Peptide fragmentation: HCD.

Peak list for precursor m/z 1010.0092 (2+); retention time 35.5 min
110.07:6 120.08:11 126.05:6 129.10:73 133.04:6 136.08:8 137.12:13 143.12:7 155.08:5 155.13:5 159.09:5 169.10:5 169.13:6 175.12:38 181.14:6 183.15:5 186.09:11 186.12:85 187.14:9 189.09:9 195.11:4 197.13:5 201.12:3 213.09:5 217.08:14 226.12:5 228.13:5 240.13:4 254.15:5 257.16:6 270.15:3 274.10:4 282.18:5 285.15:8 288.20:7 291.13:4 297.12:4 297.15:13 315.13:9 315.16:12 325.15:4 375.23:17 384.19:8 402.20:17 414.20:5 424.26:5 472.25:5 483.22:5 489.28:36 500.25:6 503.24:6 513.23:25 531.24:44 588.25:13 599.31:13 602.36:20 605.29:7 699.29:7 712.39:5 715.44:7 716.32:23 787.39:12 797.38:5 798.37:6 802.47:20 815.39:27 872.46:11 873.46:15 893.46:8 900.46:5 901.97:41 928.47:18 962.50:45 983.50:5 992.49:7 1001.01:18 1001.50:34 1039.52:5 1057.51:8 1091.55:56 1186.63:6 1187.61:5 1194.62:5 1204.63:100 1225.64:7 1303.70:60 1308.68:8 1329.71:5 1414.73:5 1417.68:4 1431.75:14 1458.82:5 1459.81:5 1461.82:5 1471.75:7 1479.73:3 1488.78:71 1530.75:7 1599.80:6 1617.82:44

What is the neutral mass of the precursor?
Neutral mass = 2 × (m/z − 1.00728) = 2018.004 Da.

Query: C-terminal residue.
The residue is arginine (R).

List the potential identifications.
SEGKEGQVLEC[Carbamidomethyl]SLINSIR - secure

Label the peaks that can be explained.
Imm-C(cam) 133.04, y1 175.12, internal-GQ 186.09, internal-GK 186.12, a2 189.09, internal-SL 201.12, b2 217.08, internal-QV 228.13, b3 274.10, internal-GQV 285.15, y2 288.20, internal-EGQ-H2O 297.12, internal-EGK-H2O 297.15, internal-EGQ 315.13, internal-EGK 315.16, y3 375.23, b4-H2O 384.19, b4 402.20, internal-EGQV 414.20, y4-NH3 472.25, y4 489.28, a5 503.24, b5-H2O 513.23, b5 531.24, b6 588.25, y5 602.36, b7-NH3 699.29, y6 715.44, b7 716.32, a8 787.39, b8-H2O 797.38, b8-NH3 798.37, y7 802.47, b8 815.39, y15++ 873.46, y16-NH3++ 893.46, y16++ 901.97, b9 928.47, y8 962.50, precursor-H2O++ 1001.01, precursor-NH3++ 1001.50, b10 1057.51, y9 1091.55, y10-H2O 1186.63, y10-NH3 1187.61, y10 1204.63, y11 1303.70, y12-NH3 1414.73, y12 1431.75, y13-NH3 1471.75, y13 1488.78, y14-H2O 1599.80, y14 1617.82

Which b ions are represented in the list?
b2, b3, b4, b5, b6, b7, b8, b9 and b10.